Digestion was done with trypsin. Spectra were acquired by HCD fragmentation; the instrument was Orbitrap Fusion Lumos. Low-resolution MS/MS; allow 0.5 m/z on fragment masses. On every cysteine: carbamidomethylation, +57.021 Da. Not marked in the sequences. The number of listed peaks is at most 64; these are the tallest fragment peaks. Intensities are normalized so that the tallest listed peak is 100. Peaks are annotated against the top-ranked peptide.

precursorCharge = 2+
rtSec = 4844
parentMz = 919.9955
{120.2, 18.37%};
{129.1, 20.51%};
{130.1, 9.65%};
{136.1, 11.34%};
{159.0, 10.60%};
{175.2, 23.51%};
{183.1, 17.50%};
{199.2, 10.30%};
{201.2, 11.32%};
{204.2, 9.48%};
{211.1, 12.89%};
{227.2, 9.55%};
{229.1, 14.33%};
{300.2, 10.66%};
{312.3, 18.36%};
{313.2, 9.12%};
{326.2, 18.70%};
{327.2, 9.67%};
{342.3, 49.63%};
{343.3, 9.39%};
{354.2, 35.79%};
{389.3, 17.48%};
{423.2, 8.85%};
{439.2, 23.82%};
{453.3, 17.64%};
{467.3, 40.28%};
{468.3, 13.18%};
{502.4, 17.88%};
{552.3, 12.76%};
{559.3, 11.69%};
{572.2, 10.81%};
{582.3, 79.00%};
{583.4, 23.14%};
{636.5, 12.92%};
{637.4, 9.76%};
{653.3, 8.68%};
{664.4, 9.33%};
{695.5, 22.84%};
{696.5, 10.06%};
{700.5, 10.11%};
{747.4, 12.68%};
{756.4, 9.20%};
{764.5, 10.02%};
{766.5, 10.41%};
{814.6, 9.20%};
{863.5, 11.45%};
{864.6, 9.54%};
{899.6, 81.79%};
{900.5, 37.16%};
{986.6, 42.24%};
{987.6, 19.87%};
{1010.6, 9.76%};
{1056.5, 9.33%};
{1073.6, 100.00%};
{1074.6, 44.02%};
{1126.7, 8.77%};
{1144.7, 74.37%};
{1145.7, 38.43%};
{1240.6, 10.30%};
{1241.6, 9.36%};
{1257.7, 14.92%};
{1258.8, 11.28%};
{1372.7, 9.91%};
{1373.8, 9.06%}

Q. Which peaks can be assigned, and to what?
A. 175.2 y1, 389.3 y3, 502.4 y4, 899.6 y8, 986.6 y9, 1073.6 y10, 1144.7 y11, 1257.7 y12, 1372.7 y13, 354.2 b3, 467.3 b4, 582.3 b5, 695.5 b6, 766.5 b7, 326.2 a3, 439.2 a4, 468.3 b4 M+1, 696.5 b6 M+1, 900.5 y8 M+1, 987.6 y9 M+1, 1074.6 y10 M+1, 1145.7 y11 M+1, 1258.8 y12 M+1, 1373.8 y13 M+1

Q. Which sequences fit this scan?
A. (-17.03)-QELLDLASSPSNVLTIR
Conf.: near certain, 99%

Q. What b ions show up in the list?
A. b3, b4, b5, b6 and b7.

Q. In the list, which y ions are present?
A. y1, y3, y4, y8, y9, y10, y11, y12 and y13.